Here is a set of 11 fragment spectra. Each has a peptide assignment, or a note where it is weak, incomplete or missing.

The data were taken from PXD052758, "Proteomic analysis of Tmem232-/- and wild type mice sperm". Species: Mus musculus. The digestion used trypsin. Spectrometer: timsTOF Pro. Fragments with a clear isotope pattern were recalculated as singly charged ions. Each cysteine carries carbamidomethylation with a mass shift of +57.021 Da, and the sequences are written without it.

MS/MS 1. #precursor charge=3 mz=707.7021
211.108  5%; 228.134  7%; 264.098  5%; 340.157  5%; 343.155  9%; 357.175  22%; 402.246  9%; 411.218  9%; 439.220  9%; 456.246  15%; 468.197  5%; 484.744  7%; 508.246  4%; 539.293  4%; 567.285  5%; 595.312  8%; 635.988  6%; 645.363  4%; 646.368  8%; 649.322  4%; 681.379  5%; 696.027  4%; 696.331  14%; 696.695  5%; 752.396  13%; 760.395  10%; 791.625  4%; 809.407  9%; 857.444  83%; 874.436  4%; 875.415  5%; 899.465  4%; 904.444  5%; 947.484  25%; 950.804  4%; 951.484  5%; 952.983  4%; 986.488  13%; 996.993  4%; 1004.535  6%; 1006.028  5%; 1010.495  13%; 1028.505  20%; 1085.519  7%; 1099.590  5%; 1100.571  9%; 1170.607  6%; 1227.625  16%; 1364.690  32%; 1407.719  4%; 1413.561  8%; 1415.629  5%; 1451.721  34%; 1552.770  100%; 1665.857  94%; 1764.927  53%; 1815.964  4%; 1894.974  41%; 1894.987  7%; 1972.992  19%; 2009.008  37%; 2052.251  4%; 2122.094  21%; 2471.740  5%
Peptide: LNEVITSHGAIEPDKDNIR
Estimated confidence: confident, 99%
Also possible: none
PTMs: none
Chemical formula: C90H149N27O32
Organism: Mus musculus
What each peak is: 211.108 b_2-NH3; 228.134 b_2; 357.175 b_3; 402.246 y_3; 439.220 b_4-NH3; 456.246 b_4; 484.744 y_8-H2O 2+; 645.363 y_5; 760.395 y_6; 857.444 y_7; 947.484 y_17 2+; 951.484 b_9; 986.488 y_8; 1170.607 y_10; 1227.625 y_11; 1364.690 y_12; 1451.721 y_13; 1552.770 y_14; 1665.857 y_15; 1764.927 y_16

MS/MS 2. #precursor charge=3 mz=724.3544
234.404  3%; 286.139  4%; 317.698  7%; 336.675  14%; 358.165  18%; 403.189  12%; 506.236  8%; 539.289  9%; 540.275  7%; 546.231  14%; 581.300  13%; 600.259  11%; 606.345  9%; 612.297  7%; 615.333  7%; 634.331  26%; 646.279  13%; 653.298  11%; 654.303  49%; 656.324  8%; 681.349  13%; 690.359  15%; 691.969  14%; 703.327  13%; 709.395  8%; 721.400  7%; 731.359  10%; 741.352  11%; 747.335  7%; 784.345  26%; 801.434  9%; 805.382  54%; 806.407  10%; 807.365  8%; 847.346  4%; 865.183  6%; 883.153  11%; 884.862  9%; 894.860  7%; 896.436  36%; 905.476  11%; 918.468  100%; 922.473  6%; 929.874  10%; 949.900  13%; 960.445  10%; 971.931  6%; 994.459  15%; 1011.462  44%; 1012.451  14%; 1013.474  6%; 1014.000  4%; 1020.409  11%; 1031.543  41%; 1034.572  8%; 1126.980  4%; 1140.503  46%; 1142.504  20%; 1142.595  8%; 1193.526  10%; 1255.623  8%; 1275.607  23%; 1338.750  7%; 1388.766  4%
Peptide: GVEAPQKDADEWRMGVAVGR
Estimated confidence: fairly confident, 90%
Also possible: none
PTMs: none
Chemical formula: C92H147N29O30S
Organism: Mus musculus
What each peak is: 286.139 b_3; 336.675 y_7-NH3 2+; 506.236 b_10 2+; 540.275 internal PQKDA; 807.365 b_14 2+; 896.436 b_9; 1011.462 b_10; 1031.543 y_9; 1140.503 b_11; 1142.595 y_10-H2O; 1275.607 y_11

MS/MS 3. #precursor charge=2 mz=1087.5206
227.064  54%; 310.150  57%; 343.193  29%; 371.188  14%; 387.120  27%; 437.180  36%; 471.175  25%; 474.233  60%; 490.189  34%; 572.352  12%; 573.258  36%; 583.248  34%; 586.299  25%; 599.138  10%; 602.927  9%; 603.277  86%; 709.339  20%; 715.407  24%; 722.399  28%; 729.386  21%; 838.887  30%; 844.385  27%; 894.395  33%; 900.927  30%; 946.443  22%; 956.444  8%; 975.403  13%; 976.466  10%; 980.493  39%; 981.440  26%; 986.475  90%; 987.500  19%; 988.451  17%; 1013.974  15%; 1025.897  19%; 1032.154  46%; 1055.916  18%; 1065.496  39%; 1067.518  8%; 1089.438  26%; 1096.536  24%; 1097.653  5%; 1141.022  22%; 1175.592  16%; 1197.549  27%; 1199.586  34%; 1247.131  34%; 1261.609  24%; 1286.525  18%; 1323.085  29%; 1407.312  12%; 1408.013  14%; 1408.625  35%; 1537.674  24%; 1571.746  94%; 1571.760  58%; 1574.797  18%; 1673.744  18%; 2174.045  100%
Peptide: TIQMEPQFGGVPCPETVQR
Estimated confidence: fairly confident, 90%
Also possible: none
PTMs: only the fixed ones
Chemical formula: C93H148N26O30S2
What each peak is: 343.193 b_3; 474.233 b_4; 586.299 internal PQFGGV; 603.277 b_5; 729.386 y_6; 986.475 y_8; 1067.518 y_9-H2O; 1199.586 y_11; 1571.760 y_14

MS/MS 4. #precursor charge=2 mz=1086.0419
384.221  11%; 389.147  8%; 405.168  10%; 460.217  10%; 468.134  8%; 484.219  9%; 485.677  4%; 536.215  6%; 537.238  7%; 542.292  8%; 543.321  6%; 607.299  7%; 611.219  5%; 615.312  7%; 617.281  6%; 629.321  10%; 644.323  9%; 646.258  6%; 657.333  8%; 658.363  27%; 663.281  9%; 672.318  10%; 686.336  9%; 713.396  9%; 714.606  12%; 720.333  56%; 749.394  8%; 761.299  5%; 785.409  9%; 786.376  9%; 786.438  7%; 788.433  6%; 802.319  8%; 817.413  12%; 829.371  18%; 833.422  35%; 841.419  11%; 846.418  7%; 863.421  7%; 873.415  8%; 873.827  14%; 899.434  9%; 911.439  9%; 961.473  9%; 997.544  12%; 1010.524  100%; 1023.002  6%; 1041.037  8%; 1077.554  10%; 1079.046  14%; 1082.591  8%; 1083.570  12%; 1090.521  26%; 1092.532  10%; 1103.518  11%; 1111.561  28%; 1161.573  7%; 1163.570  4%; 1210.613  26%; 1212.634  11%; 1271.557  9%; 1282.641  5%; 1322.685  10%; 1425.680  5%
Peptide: LFVCEALQEAPGAQPQAVDK
Estimated confidence: fairly confident, 90%
Also possible: none
PTMs: only the fixed ones
Chemical formula: C95H151N25O31S
Organism: Mus musculus
What each peak is: 389.147 internal VCE; 536.215 internal FVCE; 542.292 y_5-H2O; 720.333 b_6; 785.409 y_7; 817.413 y_16-H2O 2+; 833.422 b_7; 961.473 b_8; 1010.524 y_10; 1090.521 b_9; 1161.573 b_10; 1210.613 y_12

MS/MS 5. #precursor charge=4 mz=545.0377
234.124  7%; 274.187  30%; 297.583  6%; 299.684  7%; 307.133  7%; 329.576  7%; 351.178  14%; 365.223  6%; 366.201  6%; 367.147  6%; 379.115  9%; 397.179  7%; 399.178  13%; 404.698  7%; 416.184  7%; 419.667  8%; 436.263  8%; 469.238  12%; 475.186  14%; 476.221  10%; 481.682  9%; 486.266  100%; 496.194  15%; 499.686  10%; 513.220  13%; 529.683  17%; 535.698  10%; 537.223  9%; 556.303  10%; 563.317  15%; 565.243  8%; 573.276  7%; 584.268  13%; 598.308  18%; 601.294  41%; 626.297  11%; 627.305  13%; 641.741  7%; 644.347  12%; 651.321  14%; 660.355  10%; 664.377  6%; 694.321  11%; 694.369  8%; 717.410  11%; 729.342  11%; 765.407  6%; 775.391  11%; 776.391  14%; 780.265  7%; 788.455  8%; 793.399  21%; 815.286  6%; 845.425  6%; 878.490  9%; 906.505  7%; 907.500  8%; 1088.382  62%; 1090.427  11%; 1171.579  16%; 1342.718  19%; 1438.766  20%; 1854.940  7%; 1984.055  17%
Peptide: FNHNLLPSETVHKPELSSK
Estimated confidence: fairly confident, 90%
Also possible: none
PTMs: none
Chemical formula: C97H153N27O30
Organism: Mus musculus
What each peak is: 234.124 a_2; 399.178 b_3; 496.194 b_4-NH3; 513.220 b_4; 563.317 y_10 2+; 598.308 a_5; 626.297 b_5; 660.355 y_6; 788.455 y_7; 907.500 y_8-H2O; 1438.766 y_13

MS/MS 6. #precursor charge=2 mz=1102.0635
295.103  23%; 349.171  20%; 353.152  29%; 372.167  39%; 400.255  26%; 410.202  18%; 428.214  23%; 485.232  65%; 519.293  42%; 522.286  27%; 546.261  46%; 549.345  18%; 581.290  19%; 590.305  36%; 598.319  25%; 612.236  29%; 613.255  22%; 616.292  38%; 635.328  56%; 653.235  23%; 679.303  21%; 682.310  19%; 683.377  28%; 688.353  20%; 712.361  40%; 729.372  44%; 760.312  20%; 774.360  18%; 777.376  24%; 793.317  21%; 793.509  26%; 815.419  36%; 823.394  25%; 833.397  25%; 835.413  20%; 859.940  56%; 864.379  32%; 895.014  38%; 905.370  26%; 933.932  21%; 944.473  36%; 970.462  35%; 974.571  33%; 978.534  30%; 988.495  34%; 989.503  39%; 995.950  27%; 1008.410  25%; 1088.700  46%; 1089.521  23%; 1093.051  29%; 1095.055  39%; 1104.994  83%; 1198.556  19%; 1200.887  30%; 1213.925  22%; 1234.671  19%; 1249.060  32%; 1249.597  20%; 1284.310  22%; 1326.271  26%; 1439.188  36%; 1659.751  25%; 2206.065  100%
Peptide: NLQEIGGPCPYTIQISSLGR
Estimated confidence: fairly confident, 90%
Also possible: none
PTMs: only the fixed ones
Chemical formula: C95H155N27O31S
Organism: Mus musculus
What each peak is: 485.232 b_4; 519.293 y_5; 581.290 b_5-NH3; 598.319 b_5; 712.361 b_7; 859.940 y_16 2+; 974.571 y_9; 988.495 y_18 2+; 1093.051 parent-H2O 2+; 1234.671 y_11

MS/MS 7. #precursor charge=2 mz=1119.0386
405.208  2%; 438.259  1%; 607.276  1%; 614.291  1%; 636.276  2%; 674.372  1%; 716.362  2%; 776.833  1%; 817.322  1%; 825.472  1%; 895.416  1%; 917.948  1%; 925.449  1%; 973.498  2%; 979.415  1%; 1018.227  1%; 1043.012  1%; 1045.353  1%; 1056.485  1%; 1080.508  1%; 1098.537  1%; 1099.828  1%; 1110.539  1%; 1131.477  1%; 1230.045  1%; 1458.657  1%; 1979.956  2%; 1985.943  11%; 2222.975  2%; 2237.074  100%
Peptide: KEFPGLSDVTIAEVDCTAER
Estimated confidence: fairly confident, 90%
Also possible: none
PTMs: only the fixed ones
Chemical formula: C95H153N25O35S
Organism: Mus musculus
What each peak is: 636.276 y_5; 973.498 b_9; 979.415 y_8; 2237.074 parent

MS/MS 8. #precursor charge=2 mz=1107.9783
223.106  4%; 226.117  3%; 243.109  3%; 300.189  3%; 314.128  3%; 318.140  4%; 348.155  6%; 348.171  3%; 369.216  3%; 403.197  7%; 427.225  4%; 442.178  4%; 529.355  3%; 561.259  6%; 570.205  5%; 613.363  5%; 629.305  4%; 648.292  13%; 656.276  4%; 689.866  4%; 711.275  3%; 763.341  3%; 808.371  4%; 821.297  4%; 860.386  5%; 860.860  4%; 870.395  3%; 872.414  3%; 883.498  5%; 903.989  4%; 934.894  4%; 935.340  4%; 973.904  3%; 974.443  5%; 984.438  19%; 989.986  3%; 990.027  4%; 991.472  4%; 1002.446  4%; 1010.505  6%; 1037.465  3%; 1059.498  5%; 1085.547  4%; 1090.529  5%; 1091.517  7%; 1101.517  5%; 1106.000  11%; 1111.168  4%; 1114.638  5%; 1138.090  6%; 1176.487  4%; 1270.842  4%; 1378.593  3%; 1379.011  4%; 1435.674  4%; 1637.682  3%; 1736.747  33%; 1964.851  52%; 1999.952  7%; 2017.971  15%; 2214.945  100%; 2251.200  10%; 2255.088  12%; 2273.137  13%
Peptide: SYPMPDEPFCTELSEEQR
Estimated confidence: fairly confident, 90%
Also possible: none
PTMs: only the fixed ones
Chemical formula: C94H139N23O35S2
Organism: Mus musculus
What each peak is: 223.106 a_2; 348.155 b_3; 561.259 y_4; 648.292 y_5; 872.414 y_7-H2O; 973.904 y_16-H2O 2+; 974.443 y_8-NH3; 991.472 y_8; 1378.593 y_11-NH3; 1736.747 y_14; 1964.851 y_16; 2214.945 parent

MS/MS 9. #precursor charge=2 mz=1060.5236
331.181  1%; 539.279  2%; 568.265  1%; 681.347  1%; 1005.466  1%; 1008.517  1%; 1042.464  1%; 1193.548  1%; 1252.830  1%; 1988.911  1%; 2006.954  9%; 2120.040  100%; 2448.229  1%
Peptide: IPGSPSAAASSADMTFGGLASPK
Estimated confidence: tentative, 60%
Also possible: none
What each peak is: 539.279 b_6; 681.347 b_8; 1008.517 y_10; 1988.911 y_22-H2O; 2006.954 y_22; 2120.040 parent

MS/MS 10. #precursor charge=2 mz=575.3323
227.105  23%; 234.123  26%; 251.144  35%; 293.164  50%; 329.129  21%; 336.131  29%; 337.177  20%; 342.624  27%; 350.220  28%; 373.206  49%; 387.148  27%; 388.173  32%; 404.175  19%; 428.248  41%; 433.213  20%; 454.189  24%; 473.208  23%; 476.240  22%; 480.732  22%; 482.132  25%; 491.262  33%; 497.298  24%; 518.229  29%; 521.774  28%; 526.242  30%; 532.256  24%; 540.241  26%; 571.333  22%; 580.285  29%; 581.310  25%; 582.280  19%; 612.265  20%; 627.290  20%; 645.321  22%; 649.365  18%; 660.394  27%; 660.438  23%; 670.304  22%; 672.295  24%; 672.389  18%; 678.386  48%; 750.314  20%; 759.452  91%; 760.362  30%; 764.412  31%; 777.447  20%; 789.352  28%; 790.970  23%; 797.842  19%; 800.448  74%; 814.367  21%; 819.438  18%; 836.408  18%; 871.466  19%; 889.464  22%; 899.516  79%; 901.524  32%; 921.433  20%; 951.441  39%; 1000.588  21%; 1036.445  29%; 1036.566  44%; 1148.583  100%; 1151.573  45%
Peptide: LHVQVTVPEK
Estimated confidence: confident, 99%
Also possible: none
PTMs: none
Chemical formula: C52H88N14O15
Organism: Mus musculus
What each peak is: 251.144 b_2; 350.220 b_3; 373.206 y_3; 428.248 internal VQVT; 660.394 b_6-H2O; 672.389 y_6; 678.386 b_6; 759.452 b_7-H2O; 777.447 b_7; 800.448 y_7; 899.516 y_8; 1036.566 y_9

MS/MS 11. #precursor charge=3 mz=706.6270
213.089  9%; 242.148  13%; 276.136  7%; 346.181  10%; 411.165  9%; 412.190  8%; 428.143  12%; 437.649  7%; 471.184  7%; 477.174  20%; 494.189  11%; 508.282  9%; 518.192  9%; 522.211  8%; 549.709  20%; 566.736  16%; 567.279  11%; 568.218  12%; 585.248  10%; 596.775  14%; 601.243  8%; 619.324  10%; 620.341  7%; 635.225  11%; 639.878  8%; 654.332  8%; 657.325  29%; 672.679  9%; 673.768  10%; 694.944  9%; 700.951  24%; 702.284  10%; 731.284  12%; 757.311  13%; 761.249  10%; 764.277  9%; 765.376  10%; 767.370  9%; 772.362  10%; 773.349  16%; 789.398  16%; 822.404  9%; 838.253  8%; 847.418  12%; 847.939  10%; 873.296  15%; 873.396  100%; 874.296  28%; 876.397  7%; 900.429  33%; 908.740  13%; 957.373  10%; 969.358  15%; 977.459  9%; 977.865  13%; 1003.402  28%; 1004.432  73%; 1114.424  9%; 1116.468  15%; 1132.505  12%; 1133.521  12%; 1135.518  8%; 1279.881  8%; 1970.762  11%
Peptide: DNCHTMNLQMTDFFSEK
Estimated confidence: fairly confident, 90%
Also possible: none
PTMs: only the fixed ones
Chemical formula: C88H132N24O31S3
Organism: Mus musculus
What each peak is: 428.143 b_7-H2O 2+; 657.325 y_5; 673.768 b_11 2+; 700.951 parent-NH3 3+; 731.284 b_12 2+; 772.362 y_6; 873.296 b_7; 873.396 y_7; 969.358 b_8-NH3; 977.865 b_16-NH3 2+; 1004.432 y_8; 1114.424 b_9; 1132.505 y_9